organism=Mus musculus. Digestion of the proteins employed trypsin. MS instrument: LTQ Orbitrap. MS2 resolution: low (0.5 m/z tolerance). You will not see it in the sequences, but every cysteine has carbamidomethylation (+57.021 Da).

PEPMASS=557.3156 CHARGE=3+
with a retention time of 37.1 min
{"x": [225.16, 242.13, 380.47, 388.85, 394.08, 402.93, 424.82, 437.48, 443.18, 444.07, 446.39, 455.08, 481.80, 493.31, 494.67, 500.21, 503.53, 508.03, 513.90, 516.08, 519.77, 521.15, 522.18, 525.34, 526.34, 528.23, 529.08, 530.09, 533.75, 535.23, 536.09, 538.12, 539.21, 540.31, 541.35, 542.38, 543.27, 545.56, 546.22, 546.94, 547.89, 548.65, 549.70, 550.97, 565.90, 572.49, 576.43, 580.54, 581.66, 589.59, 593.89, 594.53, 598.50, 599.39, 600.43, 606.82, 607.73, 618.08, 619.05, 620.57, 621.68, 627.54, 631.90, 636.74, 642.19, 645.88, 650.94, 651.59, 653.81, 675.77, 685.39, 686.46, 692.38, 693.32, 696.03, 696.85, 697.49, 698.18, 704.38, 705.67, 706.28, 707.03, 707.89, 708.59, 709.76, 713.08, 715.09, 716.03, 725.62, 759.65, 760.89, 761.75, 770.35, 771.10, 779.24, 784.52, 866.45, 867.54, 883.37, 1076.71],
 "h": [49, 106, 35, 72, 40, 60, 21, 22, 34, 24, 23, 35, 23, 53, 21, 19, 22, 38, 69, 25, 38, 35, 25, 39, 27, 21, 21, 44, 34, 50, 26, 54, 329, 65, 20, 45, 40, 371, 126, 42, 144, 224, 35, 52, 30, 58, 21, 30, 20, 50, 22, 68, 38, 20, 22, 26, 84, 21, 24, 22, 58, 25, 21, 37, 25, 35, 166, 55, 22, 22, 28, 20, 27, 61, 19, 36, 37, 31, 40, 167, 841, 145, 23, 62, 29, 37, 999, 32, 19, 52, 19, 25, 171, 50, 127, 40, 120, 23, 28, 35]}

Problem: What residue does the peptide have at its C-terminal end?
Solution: Lysine, symbol K.

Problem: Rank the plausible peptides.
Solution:
* LQQSHPLSASQIQVK(+6) [almost certain, 99%]

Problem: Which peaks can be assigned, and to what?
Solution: y4 (493.31), y6 (708.59), y8 (866.45), y10 (1076.71), y10(2+) (539.21), y11(2+) (607.73), y12(2+) (650.94), y13(2+) (715.09), y14(2+) (779.24), b2 (242.13), y14-H2O(2+) or y14-NH3(2+) (770.35), y6 isotope (709.76), y8 isotope (867.54)

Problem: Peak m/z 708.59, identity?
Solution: The ion at m/z 708.59 is y6, corresponding to the last 6 residues (SQIQVK), charge 1+.

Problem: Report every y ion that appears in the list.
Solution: y4, y6, y8, y10, y11, y12, y13 and y14.